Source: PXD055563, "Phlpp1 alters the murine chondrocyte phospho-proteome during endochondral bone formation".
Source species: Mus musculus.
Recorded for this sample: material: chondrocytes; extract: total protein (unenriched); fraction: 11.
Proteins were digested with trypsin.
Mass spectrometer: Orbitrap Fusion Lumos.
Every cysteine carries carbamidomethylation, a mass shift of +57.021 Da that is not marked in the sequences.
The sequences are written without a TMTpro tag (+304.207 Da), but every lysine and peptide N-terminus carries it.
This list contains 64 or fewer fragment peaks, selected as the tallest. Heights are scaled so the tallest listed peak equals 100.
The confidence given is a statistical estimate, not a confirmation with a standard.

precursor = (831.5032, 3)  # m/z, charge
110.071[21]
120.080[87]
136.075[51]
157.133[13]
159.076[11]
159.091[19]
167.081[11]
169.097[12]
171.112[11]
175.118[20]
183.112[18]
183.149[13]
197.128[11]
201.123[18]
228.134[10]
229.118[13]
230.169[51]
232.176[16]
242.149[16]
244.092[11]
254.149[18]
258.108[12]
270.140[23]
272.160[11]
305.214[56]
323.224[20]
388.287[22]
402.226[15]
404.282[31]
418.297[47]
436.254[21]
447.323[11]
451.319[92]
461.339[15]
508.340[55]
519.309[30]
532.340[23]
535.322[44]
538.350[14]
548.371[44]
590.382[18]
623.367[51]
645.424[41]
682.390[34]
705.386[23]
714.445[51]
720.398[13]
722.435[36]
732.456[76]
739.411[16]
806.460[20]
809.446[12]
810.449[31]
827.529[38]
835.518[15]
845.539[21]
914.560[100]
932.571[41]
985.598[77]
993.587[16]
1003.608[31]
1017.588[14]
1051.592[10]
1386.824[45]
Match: INLSLSALGNVISALVDGK
Reliability: 0.99
Mods: only the fixed ones; Chemical formula: C99[13C]14H196N24[15N]4O33; Calculated mass: 2491.4871 Da; Bond coverage: 14 of 18; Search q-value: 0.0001; Protein's organism: Mus musculus; Neutral mass: 2491.488 Da; Stretches of unproven order: L8-V11, S13-A14
Assigned peaks:
y1: 451.319
y2: 508.340
y3: 623.367
y4: 722.435
y5: 835.518
y7: 993.587
b1: 418.297
b2: 532.340
b3: 645.424
b4: 732.456
b5: 845.539
b6: 932.571
b7: 1003.608
b11: 1386.824
b4-H2O: 714.445
b5-H2O: 827.529
b6-H2O: 914.560
b7-H2O: 985.598
int(SA): 159.076
int(LG): 171.112
int(LS-H2O): 183.112
int(LS): 201.123
int(NL): 228.134
int(ALG): 242.149
int(LSA-H2O): 254.149
int(LSA): 272.160
whole tag: 305.214